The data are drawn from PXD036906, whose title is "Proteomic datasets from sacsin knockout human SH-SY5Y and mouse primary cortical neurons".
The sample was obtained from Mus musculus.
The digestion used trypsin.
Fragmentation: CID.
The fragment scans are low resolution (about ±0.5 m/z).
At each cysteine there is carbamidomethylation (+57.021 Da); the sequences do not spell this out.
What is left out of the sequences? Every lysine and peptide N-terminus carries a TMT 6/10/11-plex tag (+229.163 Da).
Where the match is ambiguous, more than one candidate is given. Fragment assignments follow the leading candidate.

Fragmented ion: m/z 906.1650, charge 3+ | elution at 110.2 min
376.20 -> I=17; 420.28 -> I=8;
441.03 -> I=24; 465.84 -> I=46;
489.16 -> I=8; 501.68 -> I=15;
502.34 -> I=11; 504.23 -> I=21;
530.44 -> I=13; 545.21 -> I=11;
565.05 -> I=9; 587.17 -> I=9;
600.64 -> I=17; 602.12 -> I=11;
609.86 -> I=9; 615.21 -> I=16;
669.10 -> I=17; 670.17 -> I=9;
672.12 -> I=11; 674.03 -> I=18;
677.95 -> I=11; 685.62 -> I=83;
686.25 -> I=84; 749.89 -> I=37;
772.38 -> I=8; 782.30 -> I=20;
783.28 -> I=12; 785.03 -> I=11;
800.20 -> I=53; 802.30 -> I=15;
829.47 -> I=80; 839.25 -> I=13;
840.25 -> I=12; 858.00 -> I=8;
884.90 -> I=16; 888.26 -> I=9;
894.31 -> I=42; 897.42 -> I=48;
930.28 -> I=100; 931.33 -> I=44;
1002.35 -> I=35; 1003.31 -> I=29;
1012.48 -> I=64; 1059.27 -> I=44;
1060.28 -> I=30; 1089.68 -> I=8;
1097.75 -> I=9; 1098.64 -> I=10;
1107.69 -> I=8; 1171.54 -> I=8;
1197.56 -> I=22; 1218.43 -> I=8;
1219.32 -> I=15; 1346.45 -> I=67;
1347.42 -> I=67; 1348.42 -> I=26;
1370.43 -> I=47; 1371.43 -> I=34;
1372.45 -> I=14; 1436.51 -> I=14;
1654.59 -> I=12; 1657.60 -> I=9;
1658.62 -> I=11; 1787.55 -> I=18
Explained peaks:
* 376.20 = y1 +K
* 504.23 = y2 +Q
* 930.28 = y6
* 465.84 = y6++
* 1059.27 = y7 +E
* 1370.43 = y10 +PDV
* 686.25 = y10++
* 749.89 = y11++ +Q
* 858.00 = y13++ +SE
* 669.10 = b5
* 782.30 = b6 +L
* 839.25 = b7 +G
* 420.28 = b7++
* 1002.35 = b8 +Y
* 501.68 = b8++
* 1089.68 = b9 +S
* 545.21 = b9++
* 1218.43 = b10 +E
* 609.86 = b10++
* 1346.45 = b11 +Q
* 674.03 = b11++
* 1657.60 = b14 +PDV
* 829.47 = b14++
* 894.31 = b15++ +E
* 600.64 = b10-H2O++
* 884.90 = b15-H2O++
* 1097.75 = b19-H2O++
* 670.17 = b5 iso1
* 783.28 = b6 iso1
* 931.33 = y6 iso1
* 1060.28 = y7 iso1
* 1347.42 = b11 iso1
* 1371.43 = y10 iso1
* 1658.62 = b14 iso1
Leading candidate: LLAAALGYSEQPDVEPDTLQK
Confidence: very strong, 99%
Bond coverage: 11 of 20
Species: Mus musculus
Observed mass: 2715.473 Da
Order taken from the database: L1-A5, P12-V14, P16-L19